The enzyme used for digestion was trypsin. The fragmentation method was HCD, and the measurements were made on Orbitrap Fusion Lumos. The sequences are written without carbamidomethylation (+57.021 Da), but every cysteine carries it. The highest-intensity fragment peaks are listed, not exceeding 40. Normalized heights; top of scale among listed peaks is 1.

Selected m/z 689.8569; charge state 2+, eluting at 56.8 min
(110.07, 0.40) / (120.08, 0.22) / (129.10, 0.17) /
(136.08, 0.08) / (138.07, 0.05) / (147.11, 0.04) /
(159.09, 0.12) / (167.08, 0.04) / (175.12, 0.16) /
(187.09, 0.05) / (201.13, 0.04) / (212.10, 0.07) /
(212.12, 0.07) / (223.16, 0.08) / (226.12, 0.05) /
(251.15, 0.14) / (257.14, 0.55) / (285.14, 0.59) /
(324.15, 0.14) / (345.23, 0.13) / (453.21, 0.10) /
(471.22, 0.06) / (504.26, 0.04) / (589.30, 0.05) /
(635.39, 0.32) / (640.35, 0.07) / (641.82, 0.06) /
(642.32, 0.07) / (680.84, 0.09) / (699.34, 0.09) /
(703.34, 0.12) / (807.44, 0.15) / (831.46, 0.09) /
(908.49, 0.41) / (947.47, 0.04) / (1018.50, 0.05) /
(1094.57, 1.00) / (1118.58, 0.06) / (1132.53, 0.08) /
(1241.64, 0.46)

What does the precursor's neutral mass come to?
1377.699 Da. Working: subtract the proton mass 1.00728 from the m/z, then multiply by 2.

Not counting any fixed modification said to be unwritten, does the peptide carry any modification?
No reportable modification.

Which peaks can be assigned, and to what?
ion	m/z
y9	1094.57
b2	285.14
a2	257.14
y10	1241.64
y8	908.49
imm H	110.07
y5	635.39
imm F	120.08
y1	175.12
y7	807.44
imm W	159.09
b3-H2O	453.21
b3	471.22
internal SL	201.13

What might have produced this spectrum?
HFWTGDSLIFR (very strong, 99%)